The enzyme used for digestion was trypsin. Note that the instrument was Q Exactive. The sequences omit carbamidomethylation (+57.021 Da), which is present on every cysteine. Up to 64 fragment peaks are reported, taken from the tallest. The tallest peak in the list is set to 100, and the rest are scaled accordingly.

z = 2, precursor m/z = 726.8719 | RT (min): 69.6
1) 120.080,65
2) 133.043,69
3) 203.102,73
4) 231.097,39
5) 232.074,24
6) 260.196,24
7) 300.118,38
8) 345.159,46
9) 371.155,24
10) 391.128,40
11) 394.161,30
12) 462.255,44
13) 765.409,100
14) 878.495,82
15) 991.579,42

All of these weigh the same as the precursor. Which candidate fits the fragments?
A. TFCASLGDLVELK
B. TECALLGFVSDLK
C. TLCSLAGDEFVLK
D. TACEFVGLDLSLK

Candidate B: TECALLGFVSDLK.

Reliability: 99%
Fragment assignments:
- y2, 260.20
- y4, 462.26
- y7, 765.41
- y8, 878.50
- y9, 991.58
- b2, 231.10
- b3, 391.13
- a2, 203.10
- internal-CA, 232.07
- internal-CAL, 345.16
- imm(F), 120.08
- imm(C(cam)), 133.04